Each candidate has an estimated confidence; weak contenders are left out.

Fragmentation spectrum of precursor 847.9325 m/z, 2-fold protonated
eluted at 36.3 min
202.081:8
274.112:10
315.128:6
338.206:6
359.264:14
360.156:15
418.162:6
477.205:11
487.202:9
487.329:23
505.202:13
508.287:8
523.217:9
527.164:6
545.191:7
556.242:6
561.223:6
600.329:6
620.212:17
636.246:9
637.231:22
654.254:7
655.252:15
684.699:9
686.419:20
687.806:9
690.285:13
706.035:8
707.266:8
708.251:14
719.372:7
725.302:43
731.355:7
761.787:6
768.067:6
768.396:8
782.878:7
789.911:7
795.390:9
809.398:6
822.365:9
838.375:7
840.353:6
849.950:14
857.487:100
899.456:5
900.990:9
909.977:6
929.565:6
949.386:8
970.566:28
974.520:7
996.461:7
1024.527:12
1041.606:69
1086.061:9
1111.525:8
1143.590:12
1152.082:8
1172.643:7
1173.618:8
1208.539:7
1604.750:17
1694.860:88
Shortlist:
1) SNASYMAIGNAQQLVK (prob. 0.99)
Theoretical neutral mass: 1693.8458 Da; Error: +2.8 ppm; Matched intensity: 55%; Bonds covered: 9 of 15; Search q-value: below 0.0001; Order not fixed by the main ion series: S1-N2, A3-S4, G9-N10, A11-Q12, L14-K16
Annotated peaks: 202.081 -> b2, 359.264 -> y3, 360.156 -> b4, 487.329 -> y4, 505.202 -> b5-H2O, 523.217 -> b5, 636.246 -> b6-H2O, 637.231 -> b6-NH3, 654.254 -> b6, 686.419 -> y6, 725.302 -> b7, 838.375 -> b8, 857.487 -> y8, 970.566 -> y9, 1041.606 -> y10, 1172.643 -> y11, 1208.539 -> b12, 1694.860 -> prec

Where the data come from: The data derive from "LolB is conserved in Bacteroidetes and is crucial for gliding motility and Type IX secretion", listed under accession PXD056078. The origin of the sample is Flavobacterium johnsoniae. Digestion enzyme: trypsin. These spectra were measured on timsTOF Pro.